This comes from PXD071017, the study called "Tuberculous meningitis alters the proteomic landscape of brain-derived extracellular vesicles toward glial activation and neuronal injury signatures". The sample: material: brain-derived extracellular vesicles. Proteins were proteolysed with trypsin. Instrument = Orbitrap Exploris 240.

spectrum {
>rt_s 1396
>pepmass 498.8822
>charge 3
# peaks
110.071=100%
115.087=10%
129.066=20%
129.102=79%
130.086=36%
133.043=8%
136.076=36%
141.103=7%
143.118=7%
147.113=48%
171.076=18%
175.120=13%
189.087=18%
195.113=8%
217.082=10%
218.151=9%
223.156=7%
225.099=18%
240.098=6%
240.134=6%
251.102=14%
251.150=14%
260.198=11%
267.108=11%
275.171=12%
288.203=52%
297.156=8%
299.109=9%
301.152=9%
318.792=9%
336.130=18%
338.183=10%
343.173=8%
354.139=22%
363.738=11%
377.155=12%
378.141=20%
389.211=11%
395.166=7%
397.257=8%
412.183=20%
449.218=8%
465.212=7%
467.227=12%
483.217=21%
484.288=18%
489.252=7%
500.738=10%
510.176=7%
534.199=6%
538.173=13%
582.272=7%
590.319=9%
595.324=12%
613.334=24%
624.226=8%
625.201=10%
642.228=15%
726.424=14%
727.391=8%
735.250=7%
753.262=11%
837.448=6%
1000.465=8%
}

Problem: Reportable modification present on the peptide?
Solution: None to report.

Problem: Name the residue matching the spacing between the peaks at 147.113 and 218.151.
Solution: They sit 71.038 apart, and that matches alanine (A) (residue mass 71.037).

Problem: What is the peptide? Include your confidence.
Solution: TDDYGSEHTVDGAK
Match probability: 0.99

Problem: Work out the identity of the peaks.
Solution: 147.113 -> y1 | 218.151 -> y2 | 275.171 -> y3 | 590.319 -> y6 | 1000.465 -> y10 | 500.738 -> y10(2+) | 582.272 -> y11(2+) | 217.082 -> b2 | 129.102 -> y1-18 | 130.086 -> y1-17 | 189.087 -> a2 | 336.130 -> int SEH-18 | 338.183 -> int HTV | 354.139 -> int SEH | 467.227 -> int EHTV | 110.071 -> immonium H | 136.076 -> immonium Y

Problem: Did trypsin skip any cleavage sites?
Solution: No, none.

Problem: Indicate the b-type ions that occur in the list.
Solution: b2.

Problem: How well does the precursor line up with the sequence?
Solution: The deviation from the calculated m/z of 498.8830 is -1.5 ppm.

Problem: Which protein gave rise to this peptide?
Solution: Carbonic anhydrase 1 (CA1, P07452), residues 75 to 88 (shared; other genes: 1).